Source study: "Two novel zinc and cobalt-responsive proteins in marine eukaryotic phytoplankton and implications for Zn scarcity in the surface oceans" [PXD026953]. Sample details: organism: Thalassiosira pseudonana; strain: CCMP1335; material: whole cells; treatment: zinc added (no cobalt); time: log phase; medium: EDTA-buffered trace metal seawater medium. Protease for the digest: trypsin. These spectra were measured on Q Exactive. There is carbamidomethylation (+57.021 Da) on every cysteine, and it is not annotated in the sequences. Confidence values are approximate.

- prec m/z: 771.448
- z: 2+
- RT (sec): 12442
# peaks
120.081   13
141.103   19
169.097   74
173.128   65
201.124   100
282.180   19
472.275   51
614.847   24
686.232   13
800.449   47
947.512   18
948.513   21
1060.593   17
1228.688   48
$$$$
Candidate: SLLPAIFSQLPVEK [highly likely]
Precursor neutral mass: 1540.881 Da | Order not shown by the fragments: S1-L2, P4-A5, S8-L10, P11-K14
Peak assignments: 472.275 y4+, 800.449 y7+, 947.512 y8+, 1060.593 y9+, 1228.688 y11+, 614.847 y11++, 201.124 b2+, 173.128 a2+, 141.103 int. PA-CO, 169.097 int. PA, 282.180 int. LPA, 120.081 immonium F, 948.513 y8+ M+1